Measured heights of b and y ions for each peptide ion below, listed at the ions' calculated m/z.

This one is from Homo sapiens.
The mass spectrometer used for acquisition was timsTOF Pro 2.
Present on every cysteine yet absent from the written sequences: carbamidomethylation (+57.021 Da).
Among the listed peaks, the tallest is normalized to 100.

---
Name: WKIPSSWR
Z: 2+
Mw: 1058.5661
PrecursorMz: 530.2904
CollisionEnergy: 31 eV
mz_values: [315.182, 428.266, 448.230, 535.262, 632.315, 699.382, 745.399, 873.494]
intensity_values: [33, 77, 25, 11, 100, 32, 64, 23]
label: ["b2", "b3", "y3", "y4", "y5", "b6", "y6", "y7"]

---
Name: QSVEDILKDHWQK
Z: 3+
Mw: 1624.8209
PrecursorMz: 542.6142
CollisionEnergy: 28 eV
mz_values: [275.171, 421.219, 444.209, 461.251, 477.761, 534.303, 559.236, 583.296, 591.817, 598.310, 656.338, 672.320, 676.336, 705.872, 713.337, 740.365, 749.388, 785.404, 841.432, 954.516, 1067.600, 1311.669]
intensity_values: [25, 44, 18, 13, 34, 65, 16, 28, 44, 28, 100, 25, 34, 48, 31, 25, 17, 6, 26, 23, 19, 22]
label: ["y2", "y6++", "b4", "y3", "y7++", "y8++", "b5", "b10++", "y9++", "y4", "y10++", "b6", "b11++", "y11++", "y5", "b12++", "y12++", "b7", "y6", "y7", "y8", "y10"]

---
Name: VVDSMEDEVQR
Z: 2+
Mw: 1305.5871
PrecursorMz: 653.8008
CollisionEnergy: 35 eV
mz_values: [303.178, 401.203, 402.246, 531.289, 646.315, 661.286, 775.358, 776.313, 905.356, 906.399, 993.431, 1108.458, 1207.526]
intensity_values: [35, 65, 56, 32, 24, 31, 100, 25, 26, 43, 28, 51, 40]
label: ["y2", "b4", "y3", "y4", "y5", "b6", "y6", "b7", "b8", "y7", "y8", "y9", "y10"]

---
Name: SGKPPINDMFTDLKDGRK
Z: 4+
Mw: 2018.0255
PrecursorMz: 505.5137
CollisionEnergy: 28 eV
mz_values: [302.182, 347.698, 358.724, 370.208, 466.762, 467.261, 470.731, 475.262, 540.296, 580.345, 603.357, 605.816, 663.330, 694.388, 716.441, 720.351, 809.415, 825.419, 831.468, 873.946, 932.516, 940.456, 1079.584]
intensity_values: [31, 39, 78, 76, 100, 22, 60, 69, 29, 28, 23, 31, 29, 16, 16, 38, 20, 65, 27, 35, 18, 20, 37]
label: ["y5++", "b7++", "y6++", "b4", "y8++", "b5", "b9++", "y4", "y9++", "b6", "y5", "y10++", "y11++", "b7", "y6", "y12++", "b8", "y14++", "y7", "y15++", "y8", "b9", "y9"]

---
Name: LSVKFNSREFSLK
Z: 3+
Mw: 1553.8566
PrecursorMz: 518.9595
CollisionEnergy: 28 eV
mz_values: [490.762, 531.291, 564.296, 604.825, 623.340, 648.341, 677.878, 721.394, 980.516, 1208.642]
intensity_values: [24, 27, 2, 30, 3, 21, 100, 37, 18, 13]
label: ["y8++", "b9++", "y9++", "b10++", "y5", "b11++", "y11++", "y12++", "y8", "b10"]

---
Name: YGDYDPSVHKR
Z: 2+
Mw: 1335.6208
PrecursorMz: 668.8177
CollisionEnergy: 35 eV
mz_values: [303.214, 336.119, 440.273, 614.209, 626.373, 723.426, 838.453, 897.362, 1001.516, 1034.421, 1116.543, 1162.516, 1173.565]
intensity_values: [54, 69, 58, 84, 68, 100, 64, 53, 24, 50, 59, 55, 33]
label: ["y2", "b3", "y3", "b5", "y5", "y6", "y7", "b8", "y8", "b9", "y9", "b10", "y10"]

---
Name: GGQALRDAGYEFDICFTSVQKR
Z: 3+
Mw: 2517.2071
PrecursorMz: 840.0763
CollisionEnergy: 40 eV
mz_values: [303.214, 314.146, 359.714, 431.272, 433.248, 495.244, 513.263, 530.341, 559.765, 569.805, 583.331, 617.373, 627.319, 633.299, 690.813, 698.358, 700.853, 718.421, 747.355, 765.375, 769.395, 826.417, 827.370, 865.489, 900.904, 951.428, 989.480, 1025.520, 1103.042, 1118.522, 1138.560, 1138.604, 1253.631, 1265.591, 1380.618, 1400.699, 1493.702]
intensity_values: [36, 31, 27, 64, 66, 10, 73, 28, 60, 54, 34, 44, 40, 35, 52, 54, 49, 100, 55, 45, 64, 42, 34, 66, 46, 66, 39, 51, 36, 35, 51, 28, 20, 23, 42, 32, 51]
label: ["y2", "b4", "y6++", "y3", "y7++", "b10++", "y8++", "y4", "b11++", "y9++", "b6", "y5", "y10++", "b12++", "b13++", "b7", "y11++", "y6", "b14++", "y12++", "b8", "b9", "b15++", "y7", "b16++", "b17++", "b10", "y8", "y18++", "b11", "y19++", "y9", "y10", "b12", "b13", "y11", "b14"]

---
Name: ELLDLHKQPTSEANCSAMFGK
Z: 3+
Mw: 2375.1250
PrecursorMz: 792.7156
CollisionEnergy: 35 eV
mz_values: [351.203, 356.218, 457.697, 471.245, 489.274, 537.801, 553.280, 601.252, 640.312, 696.362, 700.303, 731.880, 800.343, 828.379, 849.483, 868.917, 896.909, 914.386, 977.541, 985.423, 1010.964, 1013.472, 1087.006, 1114.466, 1201.498, 1399.598]
intensity_values: [98, 62, 61, 47, 84, 62, 20, 73, 48, 72, 62, 73, 36, 63, 54, 57, 84, 20, 100, 70, 91, 28, 9, 23, 16, 9]
label: ["y3", "b3", "y8++", "b4", "b8++", "b9++", "y5", "y11++", "y6", "b12++", "y13++", "b13++", "y7", "y15++", "b7", "b15++", "y16++", "y8", "b8", "y9", "y18++", "b18++", "b19++", "y10", "y11", "y13"]

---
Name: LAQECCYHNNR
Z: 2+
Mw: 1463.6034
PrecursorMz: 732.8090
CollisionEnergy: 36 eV
mz_values: [540.264, 703.327, 863.358, 1023.388, 1152.431]
intensity_values: [73, 100, 95, 89, 68]
label: ["y4", "y5", "y6", "y7", "y8"]

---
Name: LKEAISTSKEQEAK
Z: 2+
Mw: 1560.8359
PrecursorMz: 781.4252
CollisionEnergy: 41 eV
mz_values: [475.251, 555.350, 819.421, 1007.500, 1320.664]
intensity_values: [100, 35, 65, 48, 22]
label: ["y4", "b5", "y7", "y9", "y12"]